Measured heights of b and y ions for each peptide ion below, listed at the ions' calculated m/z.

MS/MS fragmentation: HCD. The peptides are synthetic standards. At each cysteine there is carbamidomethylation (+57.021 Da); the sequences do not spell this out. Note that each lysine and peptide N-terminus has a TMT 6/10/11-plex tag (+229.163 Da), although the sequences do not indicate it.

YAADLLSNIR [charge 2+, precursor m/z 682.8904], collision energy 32
175.119 (0.44) "y1"
288.203 (0.07) "y2"
393.234 (0.37) "b1"
402.246 (0.05) "y3"
464.271 (0.24) "b2"
489.278 (0.07) "y4"
535.308 (0.13) "b3"
602.362 (0.08) "y5"
650.335 (1.00) "b4"
715.446 (0.98) "y6"
763.419 (0.44) "b5"
830.473 (0.14) "y7"
876.503 (0.30) "b6"
901.510 (0.22) "y8"
963.535 (0.14) "b7"
972.547 (0.52) "y9"
1077.578 (0.29) "b8"
1190.662 (0.18) "b9"

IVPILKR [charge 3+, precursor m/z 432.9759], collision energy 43
175.119 (0.70) "y1"
266.692 (0.03) "y2++"
323.234 (0.03) "y3++"
343.254 (0.77) "b1"
379.776 (0.01) "y4++"
428.303 (0.37) "y5++"
442.323 (1.00) "b2"
477.837 (0.15) "y6++"
532.377 (0.01) "y2"
539.375 (0.03) "b3"
561.904 (0.04) "b6++"
645.461 (0.03) "y3"
652.460 (0.08) "b4"
758.545 (0.01) "y4"
765.544 (0.01) "b5"
855.598 (0.18) "y5"
954.666 (0.03) "y6"

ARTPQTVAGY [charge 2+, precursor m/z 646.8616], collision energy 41
182.081 (0.68) "y1"
239.103 (0.55) "y2"
301.207 (0.11) "b1"
310.140 (0.11) "y3"
392.237 (0.40) "b5++"
409.208 (0.02) "y4"
442.761 (1.00) "b6++"
457.308 (0.17) "b2"
492.295 (0.59) "b7++"
527.814 (0.30) "b8++"
556.325 (0.15) "b9++"
558.356 (0.06) "b3"
655.409 (0.11) "b4"
735.367 (0.05) "y7"
783.467 (0.22) "b5"
884.515 (0.46) "b6"
983.584 (0.15) "b7"
992.516 (0.02) "y9"
1054.621 (0.05) "b8"
1111.642 (0.05) "b9"

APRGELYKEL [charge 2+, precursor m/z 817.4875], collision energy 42
301.207 (1.00) "b1"
370.716 (0.06) "b5++"
398.260 (0.06) "b2"
554.361 (0.23) "b3"
618.402 (0.23) "y3"
667.388 (0.16) "y9++"
687.419 (0.20) "b8++"
740.425 (0.34) "b5"
751.940 (0.19) "b9++"
781.466 (0.25) "y4"
853.509 (0.07) "b6"
894.550 (0.16) "y5"
1016.573 (0.13) "b7"
1080.614 (0.25) "y7"

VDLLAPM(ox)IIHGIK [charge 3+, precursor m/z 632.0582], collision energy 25
329.239 (0.06) "b1"
342.224 (0.72) "y4++"
376.276 (0.28) "y1"
398.766 (0.23) "y5++"
444.266 (0.16) "b2"
455.308 (0.08) "y6++"
489.360 (0.19) "y2"
546.381 (1.00) "y3"
557.350 (0.03) "b3"
577.352 (0.42) "y8++"
612.870 (0.06) "y9++"
669.412 (0.05) "y10++"
670.434 (0.13) "b4"
674.897 (0.78) "b10++"
683.440 (0.93) "y4"
703.407 (0.28) "b11++"
725.954 (0.16) "y11++"
741.471 (0.75) "b5"
759.949 (0.25) "b12++"
783.468 (0.08) "y12++"
796.524 (0.14) "y5"
909.608 (0.04) "y6"
985.559 (0.16) "b7"
1098.643 (0.16) "b8"
1211.727 (0.29) "b9"

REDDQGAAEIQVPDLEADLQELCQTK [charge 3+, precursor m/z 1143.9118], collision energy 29
373.188 (0.03) "b4++"
376.276 (0.14) "y1"
383.210 (0.02) "y4++"
386.271 (0.02) "b1"
477.323 (0.16) "y2"
501.246 (0.03) "b7++"
536.765 (0.04) "b8++"
568.303 (0.02) "y7++"
601.286 (0.34) "b9++"
605.382 (0.13) "y3"
630.341 (0.12) "b3"
657.828 (0.21) "b10++"
721.857 (1.00) "b11++"
745.368 (0.23) "b4"
765.413 (0.34) "y4"
771.391 (0.62) "b12++"
819.918 (0.02) "b13++"
873.426 (0.03) "b5"
877.431 (0.26) "b14++"
878.497 (0.27) "y5"
930.448 (0.01) "b6"
933.973 (0.07) "b15++"
944.980 (0.15) "y14++"
994.514 (0.04) "y15++"
998.495 (0.16) "b16++"
1001.485 (0.05) "b7"
1007.539 (0.29) "y6"
1034.013 (0.05) "b17++"
1072.522 (0.05) "b8"
1091.527 (0.27) "b18++"
1135.598 (0.26) "y7"
1148.069 (0.08) "b19++"
1201.565 (0.14) "b9"
1212.098 (0.08) "b20++"
1248.682 (0.18) "y8"
1276.619 (0.09) "b21++"
1314.649 (0.14) "b10"
1333.161 (0.04) "b22++"
1363.709 (0.14) "y9"
1434.746 (0.16) "y10"
1442.707 (0.15) "b11"
1541.776 (0.35) "b12"
1563.789 (0.09) "y11"
1638.828 (0.02) "b13"
1676.873 (0.07) "y12"
1753.855 (0.03) "b14"
1791.900 (0.03) "y13"
1888.952 (0.36) "y14"
1988.021 (0.03) "y15"

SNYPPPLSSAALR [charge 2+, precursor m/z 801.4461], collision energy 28
175.119 (0.20) "y1"
288.203 (0.02) "y2"
317.202 (0.18) "b1"
359.240 (0.01) "y3"
431.245 (0.34) "b2"
456.269 (0.03) "y9++"
504.795 (0.07) "y10++"
517.309 (0.02) "y5"
594.308 (1.00) "b3"
604.341 (0.03) "y6"
691.361 (0.13) "b4"
814.478 (0.07) "y8"
911.531 (0.22) "y9"
998.551 (0.03) "b7"
1008.584 (0.96) "y10"
1085.583 (0.04) "b8"
1171.647 (0.11) "y11"
1243.652 (0.03) "b10"
1285.690 (0.09) "y12"
1314.689 (0.04) "b11"
1427.773 (0.06) "b12"